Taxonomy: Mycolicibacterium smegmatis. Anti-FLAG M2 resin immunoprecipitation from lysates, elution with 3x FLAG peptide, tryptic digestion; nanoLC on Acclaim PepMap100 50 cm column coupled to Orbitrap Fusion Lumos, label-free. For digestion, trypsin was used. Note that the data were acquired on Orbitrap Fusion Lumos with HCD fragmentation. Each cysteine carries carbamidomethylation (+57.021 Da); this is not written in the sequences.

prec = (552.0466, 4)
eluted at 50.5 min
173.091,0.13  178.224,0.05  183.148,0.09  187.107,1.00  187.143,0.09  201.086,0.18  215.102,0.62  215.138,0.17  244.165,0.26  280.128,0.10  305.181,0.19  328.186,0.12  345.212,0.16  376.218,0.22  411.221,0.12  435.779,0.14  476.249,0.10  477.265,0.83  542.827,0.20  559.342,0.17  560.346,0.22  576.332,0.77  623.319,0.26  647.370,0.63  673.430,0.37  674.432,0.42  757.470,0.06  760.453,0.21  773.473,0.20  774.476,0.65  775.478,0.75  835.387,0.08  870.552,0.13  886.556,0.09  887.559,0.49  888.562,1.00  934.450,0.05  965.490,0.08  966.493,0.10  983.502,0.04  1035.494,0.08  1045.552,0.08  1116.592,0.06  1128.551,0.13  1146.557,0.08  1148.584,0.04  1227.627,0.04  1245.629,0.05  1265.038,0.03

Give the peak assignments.
305.181 (y3), 376.218 (y4), 477.265 (y5), 576.332 (y6), 647.370 (y7), 760.453 (y8), 201.086 (b2), 411.221 (b4), 983.502 (b9), 1146.557 (b10), 1245.629 (b11), 623.319 (b11(2+)), 280.128 (b3-H2O), 965.490 (b9-H2O), 1128.551 (b10-H2O), 1227.627 (b11-H2O), 173.091 (a2)

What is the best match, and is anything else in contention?
EAPLTVDKEYVAELAVTASAK (confidence 0.99)
Looks chimeric with: DVLTITLTPK, charge 2, m/z 550.83; its peaks: 215.102 (b2), 244.165 (y2), 328.186 (b3), 345.212 (y3), 559.342 (y5), 773.473 (y7), 886.556 (y8)